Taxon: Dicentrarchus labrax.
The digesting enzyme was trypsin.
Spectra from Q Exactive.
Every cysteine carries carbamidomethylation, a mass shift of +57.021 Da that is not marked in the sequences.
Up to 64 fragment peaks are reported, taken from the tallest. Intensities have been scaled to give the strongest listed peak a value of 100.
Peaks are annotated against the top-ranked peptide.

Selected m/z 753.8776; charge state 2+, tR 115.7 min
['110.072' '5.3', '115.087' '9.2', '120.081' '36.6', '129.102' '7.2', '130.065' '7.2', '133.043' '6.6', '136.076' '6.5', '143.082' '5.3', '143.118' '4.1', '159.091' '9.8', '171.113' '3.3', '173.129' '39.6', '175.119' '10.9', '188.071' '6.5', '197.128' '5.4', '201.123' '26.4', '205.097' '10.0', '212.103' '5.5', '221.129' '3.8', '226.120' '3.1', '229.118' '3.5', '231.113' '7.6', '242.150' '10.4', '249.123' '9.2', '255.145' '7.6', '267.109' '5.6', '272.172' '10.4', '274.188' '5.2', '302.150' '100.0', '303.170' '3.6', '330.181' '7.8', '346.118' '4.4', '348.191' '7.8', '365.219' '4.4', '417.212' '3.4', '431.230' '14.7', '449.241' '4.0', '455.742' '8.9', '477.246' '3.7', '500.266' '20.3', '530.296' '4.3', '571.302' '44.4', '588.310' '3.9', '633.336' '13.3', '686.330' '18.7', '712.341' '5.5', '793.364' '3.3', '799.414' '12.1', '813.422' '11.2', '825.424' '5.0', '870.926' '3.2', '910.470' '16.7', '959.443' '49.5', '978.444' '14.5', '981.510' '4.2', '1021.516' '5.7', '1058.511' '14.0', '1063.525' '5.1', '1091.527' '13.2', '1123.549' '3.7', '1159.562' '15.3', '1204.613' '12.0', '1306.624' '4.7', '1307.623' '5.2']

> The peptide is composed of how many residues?
13 residues.

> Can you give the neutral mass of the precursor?
1505.741 Da; that is (m/z − 1.00728) times 2.

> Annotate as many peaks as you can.
imm. F: 120.081
imm. C(cam): 133.043
a2: 173.129
y1: 175.119
b2: 201.123
FT-CO internal: 221.129
LD internal: 229.118
FT-H2O internal: 231.113
FT internal: 249.123
y2-NH3: 255.145
y2: 272.172
b3-H2O: 330.181
b3: 348.191
b4-H2O: 431.230
b4: 449.241
y4: 500.266
b5-H2O: 530.296
y5: 571.302
y6: 686.330
y7: 799.414
y8: 959.443
y9: 1058.511
y10: 1159.562
y11: 1306.624
y11 isotope: 1307.623

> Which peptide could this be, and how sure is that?
#1 SIFTVCLDAPMPR: 99%

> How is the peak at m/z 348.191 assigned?
m/z 348.191: b3, the first 3 residues (SIF), charge 1+.

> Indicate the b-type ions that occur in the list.
b2, b3 and b4.